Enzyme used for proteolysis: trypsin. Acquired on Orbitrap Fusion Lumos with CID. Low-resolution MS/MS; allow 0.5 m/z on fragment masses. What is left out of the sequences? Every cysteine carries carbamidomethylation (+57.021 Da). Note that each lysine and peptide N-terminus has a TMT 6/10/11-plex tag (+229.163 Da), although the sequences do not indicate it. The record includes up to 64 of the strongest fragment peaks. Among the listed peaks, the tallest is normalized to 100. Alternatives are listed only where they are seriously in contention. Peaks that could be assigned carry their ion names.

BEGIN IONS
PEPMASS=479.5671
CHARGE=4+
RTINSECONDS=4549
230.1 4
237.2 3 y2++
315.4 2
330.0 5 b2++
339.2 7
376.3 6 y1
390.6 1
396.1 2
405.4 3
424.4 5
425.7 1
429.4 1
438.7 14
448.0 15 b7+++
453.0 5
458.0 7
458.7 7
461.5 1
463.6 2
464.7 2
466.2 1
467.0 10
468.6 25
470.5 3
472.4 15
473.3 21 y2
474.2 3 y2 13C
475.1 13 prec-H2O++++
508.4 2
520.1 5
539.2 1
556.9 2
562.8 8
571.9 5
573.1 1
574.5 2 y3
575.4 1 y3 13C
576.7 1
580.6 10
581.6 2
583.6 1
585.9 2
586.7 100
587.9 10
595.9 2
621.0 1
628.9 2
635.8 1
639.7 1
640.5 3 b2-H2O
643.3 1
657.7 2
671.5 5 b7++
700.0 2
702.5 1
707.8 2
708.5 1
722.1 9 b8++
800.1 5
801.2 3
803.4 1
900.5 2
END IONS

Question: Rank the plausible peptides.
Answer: AKKPTGATPK [0.99]